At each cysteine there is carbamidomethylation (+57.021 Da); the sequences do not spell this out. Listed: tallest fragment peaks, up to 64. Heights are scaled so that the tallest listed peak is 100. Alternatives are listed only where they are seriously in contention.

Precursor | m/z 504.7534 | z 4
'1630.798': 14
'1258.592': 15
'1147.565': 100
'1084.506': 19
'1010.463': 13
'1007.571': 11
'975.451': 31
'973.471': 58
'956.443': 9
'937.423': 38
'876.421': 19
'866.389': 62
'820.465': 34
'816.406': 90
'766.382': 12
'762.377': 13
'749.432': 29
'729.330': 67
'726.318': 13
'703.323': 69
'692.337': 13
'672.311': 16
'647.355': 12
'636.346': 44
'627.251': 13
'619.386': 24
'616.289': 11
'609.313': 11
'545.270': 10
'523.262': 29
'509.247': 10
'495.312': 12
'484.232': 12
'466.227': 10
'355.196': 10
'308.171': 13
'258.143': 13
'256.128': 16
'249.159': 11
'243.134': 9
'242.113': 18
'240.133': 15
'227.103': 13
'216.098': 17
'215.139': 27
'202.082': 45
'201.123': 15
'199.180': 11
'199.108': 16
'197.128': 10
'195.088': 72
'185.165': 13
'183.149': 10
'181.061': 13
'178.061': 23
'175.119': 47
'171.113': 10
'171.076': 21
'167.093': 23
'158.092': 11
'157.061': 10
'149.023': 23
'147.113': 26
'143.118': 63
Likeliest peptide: GISQPEKEPLAHGYGNYR
Confidence: 99%
Alternative assignments: nothing close
PTMs: none; Formula: C89H134N26O28; Monoisotopic mass: 2014.9861 Da; Error: -0.8 ppm; Explained intensity: 32%; Bond coverage: 10 of 17
Matched peaks:
m/z 175.12: y1 +R
m/z 509.25: y4 +GNY
m/z 672.31: y5 +Y
m/z 729.33: y6 +G
m/z 866.39: y7 +H
m/z 937.42: y8 +A
m/z 1147.57: y10 +PL
m/z 1630.80: y14
m/z 171.11: b2 +GI
m/z 258.14: b3 +S
m/z 158.09: y1-NH3
m/z 1258.59: y11-H2O
m/z 240.13: b3-H2O
m/z 466.23: b5-NH3
m/z 143.12: a2
m/z 355.20: PEK internal
Probable second peptide in the scan: GHLSYMFR, charge 2, m/z 505.75; its peaks: b2 195.09, b3 308.17, y4 616.29, y5 703.32, y6 816.41

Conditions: Derived from Schistosoma mansoni. Sample conditions: material: male posterior third (back end); time: adult, 45 days after mouse infection; sex: male. Protease: trypsin.